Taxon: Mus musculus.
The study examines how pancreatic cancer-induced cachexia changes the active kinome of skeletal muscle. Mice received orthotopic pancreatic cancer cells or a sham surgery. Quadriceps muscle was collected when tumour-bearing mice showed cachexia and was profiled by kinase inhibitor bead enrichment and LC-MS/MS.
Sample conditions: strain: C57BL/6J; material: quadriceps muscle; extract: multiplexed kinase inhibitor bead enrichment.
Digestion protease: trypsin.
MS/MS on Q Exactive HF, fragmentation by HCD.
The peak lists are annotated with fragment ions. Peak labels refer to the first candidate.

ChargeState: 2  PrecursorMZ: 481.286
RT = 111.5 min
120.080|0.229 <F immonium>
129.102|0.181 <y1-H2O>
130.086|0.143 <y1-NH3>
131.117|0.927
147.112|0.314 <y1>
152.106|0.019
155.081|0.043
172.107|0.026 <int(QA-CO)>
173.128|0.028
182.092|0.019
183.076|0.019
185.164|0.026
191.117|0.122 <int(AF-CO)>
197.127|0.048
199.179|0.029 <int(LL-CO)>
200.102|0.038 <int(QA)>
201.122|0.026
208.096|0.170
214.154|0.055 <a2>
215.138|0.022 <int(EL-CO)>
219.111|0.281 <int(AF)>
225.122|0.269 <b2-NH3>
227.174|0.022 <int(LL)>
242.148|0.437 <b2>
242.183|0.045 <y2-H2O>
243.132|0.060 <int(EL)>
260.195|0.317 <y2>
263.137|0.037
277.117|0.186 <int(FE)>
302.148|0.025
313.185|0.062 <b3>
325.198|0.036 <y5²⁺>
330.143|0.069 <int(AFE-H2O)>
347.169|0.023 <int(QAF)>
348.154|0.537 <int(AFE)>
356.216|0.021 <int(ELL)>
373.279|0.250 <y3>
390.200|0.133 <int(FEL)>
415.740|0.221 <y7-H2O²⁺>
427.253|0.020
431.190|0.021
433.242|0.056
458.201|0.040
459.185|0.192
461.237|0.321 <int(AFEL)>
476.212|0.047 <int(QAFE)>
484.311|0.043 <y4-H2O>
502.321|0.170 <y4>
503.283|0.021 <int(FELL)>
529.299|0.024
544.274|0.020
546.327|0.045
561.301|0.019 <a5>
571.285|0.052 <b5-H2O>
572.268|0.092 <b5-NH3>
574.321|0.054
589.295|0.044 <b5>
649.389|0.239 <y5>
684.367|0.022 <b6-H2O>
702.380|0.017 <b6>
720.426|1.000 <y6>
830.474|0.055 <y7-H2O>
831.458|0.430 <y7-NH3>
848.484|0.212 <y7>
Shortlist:
#1 LQAFELLK (confident)
Modified residues: none | Molecular formula: C46H76N10O12 | Calculated mass: 960.5644 Da | Explained intensity: 79% | Backbone bonds with an ion: 7 of 7 | From protein: Titin (Ttn, A2ASS6) | Protein positions: 9495-9502 | Termini: one end was not made by the enzyme | Order not fixed by the main ion series: none